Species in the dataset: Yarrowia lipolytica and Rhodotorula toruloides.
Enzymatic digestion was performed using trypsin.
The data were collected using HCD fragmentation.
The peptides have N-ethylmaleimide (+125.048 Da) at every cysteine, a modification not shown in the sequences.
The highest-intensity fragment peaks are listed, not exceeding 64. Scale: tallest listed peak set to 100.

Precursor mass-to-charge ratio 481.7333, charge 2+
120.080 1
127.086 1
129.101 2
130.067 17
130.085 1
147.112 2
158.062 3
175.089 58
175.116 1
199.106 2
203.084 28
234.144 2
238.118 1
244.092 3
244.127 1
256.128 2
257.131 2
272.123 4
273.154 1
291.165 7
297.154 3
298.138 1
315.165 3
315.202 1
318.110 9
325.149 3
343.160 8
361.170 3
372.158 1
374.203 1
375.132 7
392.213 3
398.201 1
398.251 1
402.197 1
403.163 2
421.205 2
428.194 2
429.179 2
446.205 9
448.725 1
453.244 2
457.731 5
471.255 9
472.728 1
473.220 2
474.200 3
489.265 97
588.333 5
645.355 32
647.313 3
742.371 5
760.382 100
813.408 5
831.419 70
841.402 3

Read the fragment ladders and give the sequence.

The 2+ precursor at m/z 481.7333 corresponds to a neutral mass of 961.452 Da.

y ladder from the C-terminus, baseline water + proton = 19.018:
y1 147.112: +128.094 = K
y2 234.144: +87.032 = S
y3 291.165: +57.021 = G
y4 392.213: +101.048 = T
y5 489.265: +97.052 = P
y6 588.333: +99.068 = V
y7 645.355: +57.022 = G
y8 760.382: +115.027 = D
y9 831.419: +71.037 = A
Beyond the last y ion, up to the whole peptide (MH+): 131.04 = M

The b series is read from the N-terminus and starts from a proton (1.007):
b2 203.084: +202.077 = a mass that would fit A + M, or D + S, or T + T
b3 318.110: +115.026 = D
b4 375.132: +57.022 = G
b5 474.200: +99.068 = V

Peptide matched to the spectrum: MADGVPTGSK, computed mass 961.454 Da.

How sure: 99%
Fragment matches:
* 760.382 = y_8
* 489.265 = y_5
* 831.419 = y_9
* 175.089 = a_2
* 645.355 = y_7
* 203.084 = b_2
* 446.205 = a_5
* 471.255 = y_5-H2O
* 318.110 = b_3
* 343.160 = internal ADGV
* 291.165 = y_3
* 375.132 = b_4
* 588.333 = y_6
* 813.408 = y_9-H2O
* 742.371 = y_8-H2O
* 272.123 = internal DGV
* 392.213 = y_4
* 474.200 = b_5
* 244.092 = internal ADG
* 473.220 = precursor-NH3++
* 129.101 = y_1-H2O
* 147.112 = y_1
* 199.106 = internal PT
* 234.144 = y_2
* 256.128 = internal PTG
* 472.728 = precursor-H2O++
* 273.154 = y_3-H2O
* 130.085 = y_1-NH3
* 374.203 = y_4-H2O
* 238.118 = internal PTG-H2O